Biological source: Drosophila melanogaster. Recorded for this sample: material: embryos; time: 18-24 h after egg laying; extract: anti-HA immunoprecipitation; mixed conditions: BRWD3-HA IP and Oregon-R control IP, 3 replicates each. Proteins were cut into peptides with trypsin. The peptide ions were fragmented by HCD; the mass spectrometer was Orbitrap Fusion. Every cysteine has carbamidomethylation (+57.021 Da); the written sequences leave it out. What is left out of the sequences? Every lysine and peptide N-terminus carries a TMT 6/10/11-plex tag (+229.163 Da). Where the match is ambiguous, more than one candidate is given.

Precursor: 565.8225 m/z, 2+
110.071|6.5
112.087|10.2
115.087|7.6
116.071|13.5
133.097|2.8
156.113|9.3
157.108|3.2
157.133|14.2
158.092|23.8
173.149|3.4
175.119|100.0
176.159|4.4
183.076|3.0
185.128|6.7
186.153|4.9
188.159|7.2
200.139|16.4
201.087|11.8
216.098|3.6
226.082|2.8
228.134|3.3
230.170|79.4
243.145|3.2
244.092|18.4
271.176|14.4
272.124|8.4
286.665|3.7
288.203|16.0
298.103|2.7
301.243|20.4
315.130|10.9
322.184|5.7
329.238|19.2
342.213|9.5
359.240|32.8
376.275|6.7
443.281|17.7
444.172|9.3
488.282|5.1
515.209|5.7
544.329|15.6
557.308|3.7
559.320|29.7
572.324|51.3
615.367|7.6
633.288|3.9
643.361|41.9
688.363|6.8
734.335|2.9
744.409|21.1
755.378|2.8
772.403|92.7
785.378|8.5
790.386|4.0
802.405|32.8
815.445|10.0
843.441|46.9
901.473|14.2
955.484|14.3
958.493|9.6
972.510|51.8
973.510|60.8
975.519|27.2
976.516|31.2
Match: VNEAEAIR
Confidence: 0.99
Modified residues: only the fixed ones | Calculated mass: 1129.6294 Da | Precursor mass error: +0.9 ppm | Observed mass: 1129.630 Da
Peak labels: 112.087 is imm. R-NH3; 157.108 is y1-H2O; 157.133 is int AI-CO; 158.092 is y1-NH3; 175.119 is y1; 183.076 is int EA-H2O; 185.128 is int AI; 201.087 is int EA; 216.098 is int NE-CO; 226.082 is int NE-H2O; 230.170 is whole tag; 244.092 is int NE; 271.176 is y2-NH3; 272.124 is int AEA; 288.203 is y2; 301.243 is a1; 315.130 is int NEA; 329.238 is b1; 342.213 is y3-NH3; 359.240 is y3; 443.281 is b2; 444.172 is int NEAE; 488.282 is y4; 544.329 is a3; 557.308 is prec-NH3++; 559.320 is y5; 572.324 is b3; 615.367 is a4; 643.361 is b4; 688.363 is y6; 744.409 is a5; 755.378 is b5-NH3; 772.403 is b5; 785.378 is y7-NH3; 802.405 is y7; 815.445 is a6; 843.441 is b6